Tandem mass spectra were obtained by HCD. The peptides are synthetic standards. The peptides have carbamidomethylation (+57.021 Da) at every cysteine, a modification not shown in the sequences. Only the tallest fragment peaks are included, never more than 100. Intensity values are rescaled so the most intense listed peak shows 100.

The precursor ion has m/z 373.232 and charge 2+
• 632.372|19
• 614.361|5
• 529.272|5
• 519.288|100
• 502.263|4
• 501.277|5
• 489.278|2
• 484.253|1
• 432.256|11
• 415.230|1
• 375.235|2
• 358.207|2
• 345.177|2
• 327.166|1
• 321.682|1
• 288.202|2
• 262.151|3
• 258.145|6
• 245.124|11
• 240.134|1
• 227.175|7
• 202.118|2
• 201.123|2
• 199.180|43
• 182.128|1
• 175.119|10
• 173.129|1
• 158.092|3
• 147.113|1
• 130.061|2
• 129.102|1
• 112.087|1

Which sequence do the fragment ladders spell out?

The precursor sits at m/z 373.232 with charge 2+, so the neutral mass is 744.449 Da.

y-ion ladder, read starting at the C-terminus, from H2O plus a proton (19.018):
y1 175.119: +156.101 = R
y2 262.151: +87.032 = S
y3 375.235: +113.084 = L/I
y4 432.256: +57.021 = G
y5 519.288: +87.032 = S
y6 632.372: +113.084 = L/I
Whole peptide (MH+) minus the last y ion: 113.08 = L/I

The peptide matched here is LLSGLSR; its mass is calculated as 744.449 Da. The masses do not tell L from I, so that choice is not read from the ladders.

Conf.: 99%
Peak identities:
m/z 519.288: y5
m/z 199.180: a2
m/z 632.372: y6
m/z 245.124: y2-NH3
m/z 432.256: y4
m/z 175.119: y1
m/z 227.175: b2
m/z 258.145: LSG internal
m/z 614.361: y6-H2O
m/z 501.277: y5-H2O
m/z 502.263: y5-NH3
m/z 158.092: y1-NH3
m/z 262.151: y2
m/z 201.123: LS internal
m/z 358.207: y3-NH3
m/z 345.177: SGLS internal
m/z 375.235: y3
m/z 415.230: y4-NH3
m/z 240.134: LSG-H2O internal
m/z 112.087: immonium R-NH3
m/z 173.129: LS-CO internal